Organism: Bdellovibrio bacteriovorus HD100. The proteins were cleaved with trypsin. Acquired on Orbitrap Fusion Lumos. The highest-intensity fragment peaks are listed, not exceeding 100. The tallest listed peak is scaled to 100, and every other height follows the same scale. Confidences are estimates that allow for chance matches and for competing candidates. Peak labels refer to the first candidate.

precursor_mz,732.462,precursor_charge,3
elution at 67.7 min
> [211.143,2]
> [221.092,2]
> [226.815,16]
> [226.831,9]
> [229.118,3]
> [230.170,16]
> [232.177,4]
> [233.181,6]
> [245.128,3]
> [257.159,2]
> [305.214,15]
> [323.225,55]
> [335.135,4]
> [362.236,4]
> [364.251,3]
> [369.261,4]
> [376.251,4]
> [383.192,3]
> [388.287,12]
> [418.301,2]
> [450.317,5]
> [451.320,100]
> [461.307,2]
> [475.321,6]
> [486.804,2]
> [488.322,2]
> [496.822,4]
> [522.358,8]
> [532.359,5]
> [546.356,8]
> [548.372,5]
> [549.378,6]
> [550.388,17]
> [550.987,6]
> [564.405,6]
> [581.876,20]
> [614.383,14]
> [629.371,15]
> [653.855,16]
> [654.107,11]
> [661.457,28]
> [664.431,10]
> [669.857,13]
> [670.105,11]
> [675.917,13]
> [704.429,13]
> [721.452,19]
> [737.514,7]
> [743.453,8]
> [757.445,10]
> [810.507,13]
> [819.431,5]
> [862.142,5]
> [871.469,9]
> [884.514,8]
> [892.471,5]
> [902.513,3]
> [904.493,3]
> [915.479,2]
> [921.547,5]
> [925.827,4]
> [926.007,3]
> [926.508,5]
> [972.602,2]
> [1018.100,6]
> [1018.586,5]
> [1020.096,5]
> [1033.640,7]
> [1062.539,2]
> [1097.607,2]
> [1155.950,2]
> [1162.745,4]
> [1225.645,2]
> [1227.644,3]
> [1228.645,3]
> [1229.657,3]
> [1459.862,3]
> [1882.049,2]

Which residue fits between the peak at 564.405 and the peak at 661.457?
Observed 97.052, residue mass 97.053, matched to proline (P).

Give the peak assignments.
451.320 -> y1 | 661.457 -> y3 | 581.876 -> b6^2+ | 305.214 -> cleaved tag | 546.356 -> b5^2+ | 737.514 -> b1 | 1033.640 -> y6 | 564.405 -> y2 | 1162.745 -> b6 | 369.261 -> b1^2+ | 496.822 -> b4^2+

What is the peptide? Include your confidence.
(tmtpro)-K(tmtpro)PASVAPFQPLK(tmtpro) (prob. 99%)

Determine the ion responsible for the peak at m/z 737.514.
It is b1 at m/z 737.514: the first residue (K), charge 1+.